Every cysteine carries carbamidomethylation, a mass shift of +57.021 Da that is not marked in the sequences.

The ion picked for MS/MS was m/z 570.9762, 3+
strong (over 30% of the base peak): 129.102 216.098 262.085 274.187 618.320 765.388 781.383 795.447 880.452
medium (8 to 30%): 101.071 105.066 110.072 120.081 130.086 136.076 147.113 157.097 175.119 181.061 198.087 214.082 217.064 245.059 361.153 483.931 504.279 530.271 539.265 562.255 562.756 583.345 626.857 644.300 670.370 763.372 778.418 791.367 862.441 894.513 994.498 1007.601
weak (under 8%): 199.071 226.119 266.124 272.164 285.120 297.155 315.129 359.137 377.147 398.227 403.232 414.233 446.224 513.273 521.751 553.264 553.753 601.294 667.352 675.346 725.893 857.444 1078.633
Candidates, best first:
1) GVSQSSSALVPRPSPNK: 0.99
Modified residues: none
Molecular formula: C72H123N23O25
Explained intensity: 32%
Bond coverage: 9 of 16
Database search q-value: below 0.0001
Protein match: Junctophilin-1 (Jph1, Q9ET80)
Taxon: Mus musculus
Measured neutral mass: 1709.907 Da
Residues whose order the peaks leave open: G1-V2, S3-Q4, P11-P15
Ions assigned:
101.07 → imm Q
129.10 → a2+
130.09 → y1-NH3+
147.11 → y1+
157.10 → b2+
226.12 → b3-H2O+
398.23 → y7++
626.86 → y12++
670.37 → y13++
725.89 → b15++
778.42 → y7-NH3+
795.45 → y7+
894.51 → y8+
1007.60 → y9+
1078.63 → y10+

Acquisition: The specimen is from Mus musculus. Sample details: genotype: wild type; material: skeletal muscle; extract: integral membrane fraction (carbonate-extracted); time: adult. Digestion: trypsin.